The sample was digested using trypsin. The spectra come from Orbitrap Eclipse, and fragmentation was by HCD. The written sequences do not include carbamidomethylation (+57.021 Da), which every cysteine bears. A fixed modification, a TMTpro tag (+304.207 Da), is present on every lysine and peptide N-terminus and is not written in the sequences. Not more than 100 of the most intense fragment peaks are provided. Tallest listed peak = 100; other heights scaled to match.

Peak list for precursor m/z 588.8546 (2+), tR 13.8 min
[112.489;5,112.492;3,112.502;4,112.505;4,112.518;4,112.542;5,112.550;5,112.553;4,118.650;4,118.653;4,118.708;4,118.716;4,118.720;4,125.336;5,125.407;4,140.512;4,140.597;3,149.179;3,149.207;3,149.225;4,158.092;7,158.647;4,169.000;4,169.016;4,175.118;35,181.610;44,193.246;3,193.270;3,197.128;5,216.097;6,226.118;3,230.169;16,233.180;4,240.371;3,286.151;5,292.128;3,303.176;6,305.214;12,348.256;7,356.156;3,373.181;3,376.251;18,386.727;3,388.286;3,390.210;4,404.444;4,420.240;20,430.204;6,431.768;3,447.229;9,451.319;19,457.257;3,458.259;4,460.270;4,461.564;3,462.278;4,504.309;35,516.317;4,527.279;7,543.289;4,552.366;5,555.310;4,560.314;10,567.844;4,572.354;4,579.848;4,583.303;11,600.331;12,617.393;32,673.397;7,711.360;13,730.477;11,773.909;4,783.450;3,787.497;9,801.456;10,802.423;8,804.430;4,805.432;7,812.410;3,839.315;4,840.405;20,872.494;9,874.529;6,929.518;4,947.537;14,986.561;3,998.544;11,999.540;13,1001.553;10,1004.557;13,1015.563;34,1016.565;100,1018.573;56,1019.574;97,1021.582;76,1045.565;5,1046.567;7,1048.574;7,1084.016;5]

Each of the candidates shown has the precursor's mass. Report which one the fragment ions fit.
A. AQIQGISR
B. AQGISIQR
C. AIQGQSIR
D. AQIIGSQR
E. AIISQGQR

D; AQIIGSQR. Matching the b and y ions to the spectrum gives 7 for A, 7 for B, 5 for C, 13 for D and 5 for E.

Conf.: 99%
Annotated peaks: 158.09 y1-NH3, 175.12 y1, 286.15 y2-NH3, 303.18 y2, 305.21 tag ion, 348.26 a1, 373.18 y3-NH3, 376.25 b1, 390.21 y3, 430.20 y4-NH3, 447.23 y4, 504.31 b2, 543.29 y5-NH3, 560.31 y5, 579.85 parent-H2O^2, 617.39 b3, 673.40 y6, 730.48 b4, 783.45 y7-H2O, 787.50 b5, 801.46 y7, 874.53 b6